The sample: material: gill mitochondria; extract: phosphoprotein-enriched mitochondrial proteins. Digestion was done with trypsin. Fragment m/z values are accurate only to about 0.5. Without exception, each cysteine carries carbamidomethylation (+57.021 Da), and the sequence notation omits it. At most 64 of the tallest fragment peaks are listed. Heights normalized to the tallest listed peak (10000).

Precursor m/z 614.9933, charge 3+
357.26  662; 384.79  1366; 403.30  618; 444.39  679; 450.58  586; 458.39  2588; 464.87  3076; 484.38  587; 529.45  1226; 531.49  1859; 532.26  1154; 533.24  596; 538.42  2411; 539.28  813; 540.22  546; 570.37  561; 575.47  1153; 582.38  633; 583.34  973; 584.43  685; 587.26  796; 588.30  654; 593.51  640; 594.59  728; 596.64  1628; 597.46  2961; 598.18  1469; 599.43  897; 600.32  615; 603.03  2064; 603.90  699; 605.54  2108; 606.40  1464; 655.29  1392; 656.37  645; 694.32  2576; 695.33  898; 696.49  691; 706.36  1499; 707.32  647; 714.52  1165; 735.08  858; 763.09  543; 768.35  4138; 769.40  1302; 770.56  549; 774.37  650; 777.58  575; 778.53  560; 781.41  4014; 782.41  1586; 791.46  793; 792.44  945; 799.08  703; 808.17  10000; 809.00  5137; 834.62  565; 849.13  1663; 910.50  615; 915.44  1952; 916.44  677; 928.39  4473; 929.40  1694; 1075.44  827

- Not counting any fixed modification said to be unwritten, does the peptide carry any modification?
  No, none to report.

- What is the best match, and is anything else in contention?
  DLKPSNIFFSYDGVIK
Posterior probability: 99%

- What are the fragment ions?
  b3 = 357.26, b7^2 = 384.79, b8^2 = 458.39, y8^2 = 464.87, y9^2 = 538.42, b10^2 = 575.47, b6 = 655.29, b6 M+1 = 656.37, y6 = 694.32, b12^2 = 714.52, b7 = 768.35, b7 M+1 = 769.40, y7 = 781.41, y7 M+1 = 782.41, b14^2 = 792.44, y14^2 = 808.17, b15^2 = 849.13, b8 = 915.44, b8 M+1 = 916.44, y8 = 928.39, y8 M+1 = 929.40, y9 = 1075.44